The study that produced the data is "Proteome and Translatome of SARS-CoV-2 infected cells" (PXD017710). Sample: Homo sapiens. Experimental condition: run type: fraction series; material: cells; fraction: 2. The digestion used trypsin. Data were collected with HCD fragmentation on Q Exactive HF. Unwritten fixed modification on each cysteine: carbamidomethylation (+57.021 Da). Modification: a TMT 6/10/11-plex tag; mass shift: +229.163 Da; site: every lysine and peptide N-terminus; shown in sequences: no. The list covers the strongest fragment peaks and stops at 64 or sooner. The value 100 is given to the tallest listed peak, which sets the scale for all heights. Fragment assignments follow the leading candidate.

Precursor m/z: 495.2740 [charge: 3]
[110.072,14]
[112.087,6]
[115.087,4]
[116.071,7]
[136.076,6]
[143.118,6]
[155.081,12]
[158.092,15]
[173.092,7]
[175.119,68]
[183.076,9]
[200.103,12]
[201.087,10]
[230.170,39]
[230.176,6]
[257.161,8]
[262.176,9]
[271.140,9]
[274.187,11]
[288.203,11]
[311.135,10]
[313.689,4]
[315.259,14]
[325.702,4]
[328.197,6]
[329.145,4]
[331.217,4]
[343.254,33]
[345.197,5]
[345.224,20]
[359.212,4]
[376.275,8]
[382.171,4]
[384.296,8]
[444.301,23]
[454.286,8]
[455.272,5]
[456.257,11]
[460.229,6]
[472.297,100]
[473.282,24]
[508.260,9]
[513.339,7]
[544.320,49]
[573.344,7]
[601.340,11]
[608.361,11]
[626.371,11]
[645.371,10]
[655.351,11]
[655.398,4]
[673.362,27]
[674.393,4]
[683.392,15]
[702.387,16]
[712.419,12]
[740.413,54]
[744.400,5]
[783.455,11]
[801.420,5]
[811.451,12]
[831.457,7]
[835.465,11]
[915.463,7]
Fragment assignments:
175.119  y1 +R
274.187  y2 +V
345.224  y3 +A
473.282  y4 +Q
544.320  y5 +A
673.362  y6 +E
744.400  y7 +A
801.420  y8 +G
915.463  y10 +GG
343.254  b1 +L
472.297  b2 +E
626.371  b4 +PG
683.392  b5 +G
740.413  b6 +G
811.451  b7 +A
158.092  y1-NH3
257.161  y2-NH3
328.197  y3-NH3
455.272  y4-H2O
456.257  y4-NH3
655.351  y6-H2O
454.286  b2-H2O
608.361  b4-H2O
315.259  a1
444.301  a2
655.398  a5
712.419  a6
783.455  a7
155.081  internal PG
173.092  internal AE-CO
183.076  internal AE-H2O
200.103  internal AQ
201.087  internal AE
271.140  internal AQA
311.135  internal EAQ-H2O
329.145  internal EAQ
112.087  imm(R-NH3)
230.170  tag ion
Peptide call: LEPGGGAEAQAVR 99%
Theoretical neutral mass: 1482.7993 Da
Error: +0.6 ppm
Intensity explained: 78%
Cleavages seen: 12 of 12
Protein: Filamin-C (FLNC, Q14315)
Residues: 1015-1027
Measured neutral mass: 1482.800 Da
Residues the ladder does not order: none